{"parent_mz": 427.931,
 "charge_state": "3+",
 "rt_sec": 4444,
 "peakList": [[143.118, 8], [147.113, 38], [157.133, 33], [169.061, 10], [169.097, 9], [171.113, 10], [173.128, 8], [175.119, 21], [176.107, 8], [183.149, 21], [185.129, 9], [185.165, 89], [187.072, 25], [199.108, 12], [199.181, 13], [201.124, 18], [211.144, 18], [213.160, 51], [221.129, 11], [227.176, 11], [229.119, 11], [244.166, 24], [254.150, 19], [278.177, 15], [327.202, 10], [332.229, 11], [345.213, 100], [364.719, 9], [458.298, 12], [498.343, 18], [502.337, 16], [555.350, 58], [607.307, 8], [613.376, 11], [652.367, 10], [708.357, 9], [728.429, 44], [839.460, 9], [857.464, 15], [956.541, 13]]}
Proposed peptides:
#1 VLIVEPEGIK(cam)K	probable, 90%
PTMs: carbamidomethylation on K10
Calculated monoisotopic mass: 1280.7704 Da
Intensity explained: 35%
Cleavages seen: 7 of 10
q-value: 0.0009
Residues whose order the peaks leave open: V1-L2, P6-E7, G8-I9
Fragment matches: 147.113 -> y1, 185.165 -> a2, 213.160 -> b2, 332.229 -> y2, 364.719 -> y6 2+, 502.337 -> y4, 728.429 -> y6, 839.460 -> y7-H2O, 857.464 -> y7, 956.541 -> y8

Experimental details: The sample derives from Rattus norvegicus. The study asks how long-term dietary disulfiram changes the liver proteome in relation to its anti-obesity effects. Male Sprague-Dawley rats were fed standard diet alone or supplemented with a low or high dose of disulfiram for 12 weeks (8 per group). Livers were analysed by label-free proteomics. Protease used: trypsin. MS/MS on Q Exactive, fragmentation by HCD.